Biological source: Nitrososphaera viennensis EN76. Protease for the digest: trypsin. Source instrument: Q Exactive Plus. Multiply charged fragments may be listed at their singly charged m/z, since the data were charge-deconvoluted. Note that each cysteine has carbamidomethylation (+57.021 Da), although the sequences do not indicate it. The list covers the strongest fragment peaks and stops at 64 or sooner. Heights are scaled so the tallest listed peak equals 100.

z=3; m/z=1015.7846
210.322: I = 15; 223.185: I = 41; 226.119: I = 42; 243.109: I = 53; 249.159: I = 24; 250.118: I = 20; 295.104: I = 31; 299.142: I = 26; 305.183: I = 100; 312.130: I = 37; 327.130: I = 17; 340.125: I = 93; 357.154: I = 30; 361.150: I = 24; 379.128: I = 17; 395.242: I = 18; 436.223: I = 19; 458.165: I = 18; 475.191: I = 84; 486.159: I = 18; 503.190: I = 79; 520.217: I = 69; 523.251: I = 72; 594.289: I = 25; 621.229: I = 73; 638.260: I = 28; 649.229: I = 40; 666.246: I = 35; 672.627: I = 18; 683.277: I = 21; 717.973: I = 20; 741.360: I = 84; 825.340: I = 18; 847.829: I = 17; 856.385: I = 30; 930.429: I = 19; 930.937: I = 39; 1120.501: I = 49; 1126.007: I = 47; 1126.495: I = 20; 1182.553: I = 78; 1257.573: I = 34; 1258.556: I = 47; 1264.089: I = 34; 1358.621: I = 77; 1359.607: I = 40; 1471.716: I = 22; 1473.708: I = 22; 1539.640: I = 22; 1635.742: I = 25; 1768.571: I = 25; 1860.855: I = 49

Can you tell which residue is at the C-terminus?
Lysine, K.

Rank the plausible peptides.
GNANYYIETCPQYLTHTYDFASMTGK
Certainty: 99%
Could also be: none found

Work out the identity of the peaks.
305.183 = y3+; 340.125 = b4-NH3+; 741.360 = y7+; 503.190 = b5-NH3+; 1358.621 = y12+; 523.251 = y5+; 520.217 = b5+; 243.109 = b3+; 1120.501 = y10+; 226.119 = int(PQ); 930.937 = y16++ 13C; 666.246 = b6-NH3+; 1257.573 = y11+; 856.385 = y8+; 357.154 = b4+; 594.289 = y6+; 1471.716 = y13+; 683.277 = b6+; 930.429 = y16++; 436.223 = y4+

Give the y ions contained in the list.
y3, y4, y5, y6, y7, y8, y10, y11, y12, y13 and y16.

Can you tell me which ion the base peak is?
m/z 305.183 = y3+; the last 3 residues (TGK), charge 1+.

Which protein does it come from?
Putative amidohydrolase family protein (NVIE_001640, A0A060HC53), residues 272 to 297.